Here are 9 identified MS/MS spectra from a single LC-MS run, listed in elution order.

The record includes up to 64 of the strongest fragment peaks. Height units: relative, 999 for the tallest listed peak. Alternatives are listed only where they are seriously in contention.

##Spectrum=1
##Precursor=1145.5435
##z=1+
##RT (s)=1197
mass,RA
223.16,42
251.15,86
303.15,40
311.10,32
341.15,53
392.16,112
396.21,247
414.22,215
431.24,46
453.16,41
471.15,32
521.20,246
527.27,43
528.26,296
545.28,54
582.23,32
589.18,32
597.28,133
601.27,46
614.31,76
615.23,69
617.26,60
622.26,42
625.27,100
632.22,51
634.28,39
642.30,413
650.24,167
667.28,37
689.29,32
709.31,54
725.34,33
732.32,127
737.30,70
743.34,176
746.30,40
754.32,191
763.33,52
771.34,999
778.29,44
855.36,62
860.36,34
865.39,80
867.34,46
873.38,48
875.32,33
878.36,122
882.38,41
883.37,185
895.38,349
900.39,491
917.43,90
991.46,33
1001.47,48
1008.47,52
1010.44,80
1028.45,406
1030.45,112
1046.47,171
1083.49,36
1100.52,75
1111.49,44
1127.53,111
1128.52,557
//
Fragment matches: y6 at 732.32, y7 at 895.38, y8 at 1008.47, b2 at 251.15, b3 at 414.22, b4 at 528.26, b5 at 642.30, b6 at 771.34, b7 at 900.39, b8 at 1028.45, y7-NH3 at 878.36, b5-NH3 at 625.27, b6-NH3 at 754.32, b7-H2O at 882.38, b7-NH3 at 883.37, b8-H2O at 1010.44, a2 at 223.16, a5 at 614.31, a6 at 743.34, YNN internal at 392.16, YNNE internal at 521.20
Best hit: HLYNNEEQV
Confidence in the match: almost certain, 99%
Modifications: none | Theoretical neutral mass: 1144.5149 Da | Matched intensity: 60%

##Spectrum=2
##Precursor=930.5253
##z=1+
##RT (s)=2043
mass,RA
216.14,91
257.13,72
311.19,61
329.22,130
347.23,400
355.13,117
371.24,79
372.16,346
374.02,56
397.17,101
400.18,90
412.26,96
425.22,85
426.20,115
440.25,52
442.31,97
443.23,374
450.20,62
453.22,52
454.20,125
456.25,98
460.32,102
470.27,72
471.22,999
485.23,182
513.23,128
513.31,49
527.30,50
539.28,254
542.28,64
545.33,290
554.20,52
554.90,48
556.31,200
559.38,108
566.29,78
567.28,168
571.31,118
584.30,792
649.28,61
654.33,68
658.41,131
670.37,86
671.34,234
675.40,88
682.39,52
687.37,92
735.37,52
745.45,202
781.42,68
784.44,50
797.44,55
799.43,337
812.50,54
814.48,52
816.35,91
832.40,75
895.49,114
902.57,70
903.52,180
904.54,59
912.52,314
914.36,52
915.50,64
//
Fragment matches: y3 at 347.23, y4 at 460.32, y5 at 559.38, y7 at 745.45, b3 at 257.13, b4 at 372.16, b5 at 471.22, b6 at 584.30, b7 at 671.34, b8 at 799.43, y3-H2O at 329.22, y4-H2O at 442.31, b4-NH3 at 355.13, b5-H2O at 453.22, b5-NH3 at 454.20, b6-H2O at 566.29, b6-NH3 at 567.28, b7-NH3 at 654.33, b8-H2O at 781.42, a5 at 443.23, a6 at 556.31, precursor-H2O at 912.52, SK internal at 216.14
Best hit: GQADVISKL
Confidence in the match: highly likely, 95%
Modifications: none | Theoretical neutral mass: 929.5182 Da | Matched intensity: 60%

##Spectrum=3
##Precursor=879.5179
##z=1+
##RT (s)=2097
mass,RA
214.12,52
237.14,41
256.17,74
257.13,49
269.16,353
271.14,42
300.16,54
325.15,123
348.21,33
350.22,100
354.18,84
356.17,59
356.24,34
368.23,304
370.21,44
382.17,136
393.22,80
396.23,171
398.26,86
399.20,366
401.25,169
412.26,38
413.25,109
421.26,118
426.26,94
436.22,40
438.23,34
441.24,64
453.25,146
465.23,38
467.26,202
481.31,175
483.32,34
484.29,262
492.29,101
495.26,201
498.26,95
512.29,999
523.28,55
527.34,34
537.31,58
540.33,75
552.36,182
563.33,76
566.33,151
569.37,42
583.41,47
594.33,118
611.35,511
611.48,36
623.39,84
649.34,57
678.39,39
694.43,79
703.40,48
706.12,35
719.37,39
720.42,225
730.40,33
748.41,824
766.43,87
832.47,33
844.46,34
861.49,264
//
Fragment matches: y2 at 269.16, y3 at 368.23, y4 at 481.31, y5 at 552.36, y6 at 623.39, y7 at 694.43, b3 at 257.13, b5 at 399.20, b6 at 512.29, b7 at 611.35, b8 at 748.41, y3-H2O at 350.22, b5-NH3 at 382.17, b6-NH3 at 495.26, b7-NH3 at 594.33, b8-H2O at 730.40, a6 at 484.29, a8 at 720.42, precursor-H2O at 861.49, AAA internal at 214.12, VH internal at 237.14, AAL internal at 256.17, QAA internal at 271.14, ALVH internal at 421.26
Best hit: GQAAALVHI
Confidence in the match: almost certain, 99%
Modifications: none | Theoretical neutral mass: 878.4974 Da | Matched intensity: 66%

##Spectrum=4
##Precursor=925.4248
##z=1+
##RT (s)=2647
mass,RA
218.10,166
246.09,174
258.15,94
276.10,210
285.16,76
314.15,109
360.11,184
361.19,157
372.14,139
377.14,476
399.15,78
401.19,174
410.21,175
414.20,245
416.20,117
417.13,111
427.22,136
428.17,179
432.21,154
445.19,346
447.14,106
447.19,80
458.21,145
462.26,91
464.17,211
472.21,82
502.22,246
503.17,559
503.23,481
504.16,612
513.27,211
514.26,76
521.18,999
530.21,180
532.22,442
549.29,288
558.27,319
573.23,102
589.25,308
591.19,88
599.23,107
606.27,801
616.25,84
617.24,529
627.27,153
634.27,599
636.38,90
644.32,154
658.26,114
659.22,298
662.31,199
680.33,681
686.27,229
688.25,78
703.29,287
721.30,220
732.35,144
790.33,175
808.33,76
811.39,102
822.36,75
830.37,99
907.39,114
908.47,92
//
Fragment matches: y5 at 462.26, y6 at 549.29, y7 at 680.33, y8 at 811.39, b2 at 246.09, b3 at 377.14, b4 at 464.17, b5 at 521.18, b6 at 634.27, b7 at 721.30, b8 at 808.33, y7-H2O at 662.31, b4-NH3 at 447.14, b5-H2O at 503.17, b5-NH3 at 504.16, b6-H2O at 616.25, b6-NH3 at 617.24, b7-H2O at 703.29, b8-H2O at 790.33, a2 at 218.10, a6 at 606.27, precursor-H2O at 907.39, SGI internal at 258.15, MSG internal at 276.10
Best hit: NMMSGISSV
Confidence in the match: almost certain, 99%
Modifications: none | Theoretical neutral mass: 924.4045 Da | Matched intensity: 54%

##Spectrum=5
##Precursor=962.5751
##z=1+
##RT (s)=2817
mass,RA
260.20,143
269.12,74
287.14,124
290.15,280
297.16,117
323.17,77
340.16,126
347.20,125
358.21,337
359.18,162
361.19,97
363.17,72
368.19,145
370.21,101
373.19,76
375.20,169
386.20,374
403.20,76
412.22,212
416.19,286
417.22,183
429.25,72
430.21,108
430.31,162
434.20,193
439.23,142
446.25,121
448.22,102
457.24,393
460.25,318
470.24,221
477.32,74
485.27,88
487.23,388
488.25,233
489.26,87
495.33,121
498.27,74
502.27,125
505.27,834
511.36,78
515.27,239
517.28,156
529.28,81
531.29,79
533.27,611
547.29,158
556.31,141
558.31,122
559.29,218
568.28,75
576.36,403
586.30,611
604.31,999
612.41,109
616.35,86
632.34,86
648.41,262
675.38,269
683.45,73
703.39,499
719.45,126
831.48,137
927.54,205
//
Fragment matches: y2 at 260.20, y4 at 430.31, y6 at 648.41, y7 at 719.45, b5 at 386.20, b6 at 533.27, b7 at 604.31, b8 at 703.39, b9 at 831.48, b5-H2O at 368.19, b6-H2O at 515.27, b7-H2O at 586.30, a5 at 358.21, a6 at 505.27, a8 at 675.38, AAF internal at 290.15, AAFA internal at 361.19
Best hit: GVSAAFAVKL
Confidence in the match: almost certain, 99%
Modifications: none | Theoretical neutral mass: 961.5597 Da | Matched intensity: 47%

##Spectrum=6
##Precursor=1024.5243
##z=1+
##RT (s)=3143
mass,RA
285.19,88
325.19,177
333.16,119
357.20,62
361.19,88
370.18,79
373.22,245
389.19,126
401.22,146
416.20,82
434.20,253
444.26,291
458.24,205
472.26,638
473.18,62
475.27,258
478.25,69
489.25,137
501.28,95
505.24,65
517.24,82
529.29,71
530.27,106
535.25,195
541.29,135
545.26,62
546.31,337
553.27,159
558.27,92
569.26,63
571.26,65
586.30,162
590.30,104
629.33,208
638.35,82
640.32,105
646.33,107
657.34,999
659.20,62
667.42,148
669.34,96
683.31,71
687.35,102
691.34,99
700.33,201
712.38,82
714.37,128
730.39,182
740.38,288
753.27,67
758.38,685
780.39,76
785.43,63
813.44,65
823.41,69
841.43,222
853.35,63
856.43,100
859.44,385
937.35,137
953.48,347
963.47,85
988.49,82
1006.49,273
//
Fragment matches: y5 at 553.27, y6 at 700.33, y8 at 856.43, y9 at 953.48, b4 at 325.19, b5 at 472.26, b6 at 529.29, b7 at 657.34, b8 at 758.38, b9 at 859.44, y5-H2O at 535.25, y6-NH3 at 683.31, b7-NH3 at 640.32, b8-H2O at 740.38, b9-H2O at 841.43, a5 at 444.26, a6 at 501.28, a8 at 730.39, precursor-H2O at 1006.49, FGQ internal at 333.16, GVFG internal at 361.19, PGVF internal at 401.22, FGQT internal at 434.20, PGVFG internal at 458.24, PGVFGQ internal at 586.30
Best hit: APGVFGQTTF
Confidence in the match: almost certain, 99%
Modifications: none | Theoretical neutral mass: 1023.5025 Da | Matched intensity: 61%

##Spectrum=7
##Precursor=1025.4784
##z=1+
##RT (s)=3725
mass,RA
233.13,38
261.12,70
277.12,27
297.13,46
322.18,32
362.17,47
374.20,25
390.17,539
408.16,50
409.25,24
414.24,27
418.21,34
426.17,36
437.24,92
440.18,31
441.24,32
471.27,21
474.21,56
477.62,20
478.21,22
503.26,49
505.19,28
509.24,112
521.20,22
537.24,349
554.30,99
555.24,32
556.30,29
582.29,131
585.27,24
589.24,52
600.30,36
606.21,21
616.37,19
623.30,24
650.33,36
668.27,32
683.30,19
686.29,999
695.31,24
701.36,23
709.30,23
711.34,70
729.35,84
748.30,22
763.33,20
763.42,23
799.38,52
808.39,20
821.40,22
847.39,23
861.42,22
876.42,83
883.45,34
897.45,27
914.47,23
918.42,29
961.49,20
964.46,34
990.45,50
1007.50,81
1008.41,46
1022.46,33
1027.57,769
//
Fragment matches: y2 at 297.13, y3 at 426.17, y4 at 589.24, y5 at 686.29, y6 at 799.38, b4 at 437.24, b5 at 600.30, b6 at 729.35, b7 at 876.42, y3-H2O at 408.16, y5-H2O at 668.27, b5-H2O at 582.29, b6-H2O at 711.34, a4 at 409.25, a6 at 701.36, PYE internal at 390.17, YEF internal at 440.18, PIPY internal at 471.27, IPYE internal at 503.26, PYEF internal at 537.24
Best hit: EPIPYEFM
Confidence in the match: almost certain, 99%
Modifications: none | Theoretical neutral mass: 1024.4576 Da | Matched intensity: 56%

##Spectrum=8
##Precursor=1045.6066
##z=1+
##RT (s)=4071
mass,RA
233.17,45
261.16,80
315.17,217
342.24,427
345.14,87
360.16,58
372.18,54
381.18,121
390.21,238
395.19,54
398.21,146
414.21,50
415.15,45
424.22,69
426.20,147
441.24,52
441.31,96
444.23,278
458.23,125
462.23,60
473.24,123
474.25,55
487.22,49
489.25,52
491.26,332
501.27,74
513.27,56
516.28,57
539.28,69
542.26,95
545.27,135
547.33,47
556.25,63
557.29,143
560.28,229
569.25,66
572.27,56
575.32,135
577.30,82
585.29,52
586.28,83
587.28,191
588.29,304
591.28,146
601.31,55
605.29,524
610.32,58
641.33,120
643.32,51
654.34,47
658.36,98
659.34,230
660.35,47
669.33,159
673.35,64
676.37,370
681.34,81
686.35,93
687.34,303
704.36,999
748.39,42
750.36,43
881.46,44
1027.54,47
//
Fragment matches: y3 at 342.24, y4 at 441.31, b2 at 261.16, b3 at 390.21, b4 at 491.26, b5 at 605.29, b6 at 704.36, b4-H2O at 473.24, b5-H2O at 587.28, b6-H2O at 686.35, b6-NH3 at 687.34, a2 at 233.17, a5 at 577.30, a6 at 676.37, TNV internal at 315.17, ETN internal at 345.14, LETN internal at 458.23
Best hit: FLETNVPLL
Confidence in the match: almost certain, 99%
Modifications: none | Theoretical neutral mass: 1044.5855 Da | Matched intensity: 50%

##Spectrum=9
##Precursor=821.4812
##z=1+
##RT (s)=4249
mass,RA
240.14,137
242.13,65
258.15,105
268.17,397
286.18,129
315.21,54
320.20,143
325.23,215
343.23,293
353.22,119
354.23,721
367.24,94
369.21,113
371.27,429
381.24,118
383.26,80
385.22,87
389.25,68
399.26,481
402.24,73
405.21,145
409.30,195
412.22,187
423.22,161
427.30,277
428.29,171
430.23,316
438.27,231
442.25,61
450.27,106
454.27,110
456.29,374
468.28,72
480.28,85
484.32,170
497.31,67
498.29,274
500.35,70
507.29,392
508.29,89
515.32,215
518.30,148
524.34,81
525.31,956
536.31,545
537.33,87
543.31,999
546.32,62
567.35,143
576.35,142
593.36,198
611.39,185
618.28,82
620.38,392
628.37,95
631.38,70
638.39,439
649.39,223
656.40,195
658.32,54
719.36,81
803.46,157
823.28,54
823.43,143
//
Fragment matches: y4 at 423.22, y5 at 536.31, y6 at 649.39, b3 at 286.18, b4 at 399.26, b5 at 456.29, b6 at 543.31, b7 at 656.40, y4-H2O at 405.21, y5-H2O at 518.30, y6-H2O at 631.38, b4-H2O at 381.24, b5-H2O at 438.27, b6-H2O at 525.31, b7-H2O at 638.39, a4 at 371.27, a5 at 428.29, a6 at 515.32, precursor-H2O at 803.46, LGS-H2O internal at 240.14, LGS internal at 258.15
Best hit: ATLLGSLF
Confidence in the match: almost certain, 99%
Modifications: none | Theoretical neutral mass: 820.4695 Da | Matched intensity: 49%

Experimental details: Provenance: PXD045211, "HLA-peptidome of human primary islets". The sample is from Homo sapiens. Sample conditions: material: pancreatic islets; clinical group: non-diabetic donor; treatment: none (untreated); extract: HLA class I-bound peptides (W6/32 immunoprecipitation). Protease treatment was omitted before the peptides were measured. The data come from timsTOF SCP.